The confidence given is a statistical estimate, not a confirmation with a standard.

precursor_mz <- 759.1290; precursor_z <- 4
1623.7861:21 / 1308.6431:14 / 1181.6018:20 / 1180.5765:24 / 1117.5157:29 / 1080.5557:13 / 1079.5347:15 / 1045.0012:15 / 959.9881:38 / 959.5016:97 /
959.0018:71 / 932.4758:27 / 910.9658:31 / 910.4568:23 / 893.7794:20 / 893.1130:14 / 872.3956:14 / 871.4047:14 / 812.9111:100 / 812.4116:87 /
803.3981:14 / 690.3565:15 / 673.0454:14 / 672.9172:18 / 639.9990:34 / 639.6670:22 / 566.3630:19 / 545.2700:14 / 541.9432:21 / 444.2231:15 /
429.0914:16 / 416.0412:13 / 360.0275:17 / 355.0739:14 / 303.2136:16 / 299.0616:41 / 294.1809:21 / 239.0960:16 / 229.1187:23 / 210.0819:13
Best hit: DLQGM[+15.9949]EGEKLPPVPFAQTFGTNLEDRK
P(correct): 90%
Mods: oxidation on M5
Chemical formula: C133H209N35O44S
Precursor error: -1.5 ppm
Explained intensity: 70%
Bonds covered: 11 of 26
Order not shown by the fragments: D1-L2, G4-L10, P12-V13, P14-F15, G20-D25, R26-K27
Fragment ions: 303.2136 (y2), 932.4758 (y8), 1079.5347 (y9), 1180.5765 (y10), 1308.6431 (y11), 690.3565 (y12^2+), 1623.7861 (y14), 812.4116 (y14^2+), 541.9432 (y14^3+), 910.4568 (y16^2+), 959.0018 (y17^2+), 639.6670 (y17^3+), 893.1130 (y24^3+), 229.1187 (b2), 1117.5157 (b10), 803.3981 (y14-H2O^2+), 294.1809 (internal PPV), 444.2231 (internal PFAQ), 545.2700 (internal PFAQT), 639.9990 (y17^3+ 13C), 812.9111 (y14^2+ 13C), 910.9658 (y16^2+ 13C), 959.5016 (y17^2+ 13C)

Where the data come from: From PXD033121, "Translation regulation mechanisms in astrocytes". The material is from Mus musculus. The peptides come from proteins digested with trypsin. Precursors were fragmented using HCD; instrument: Q Exactive HF.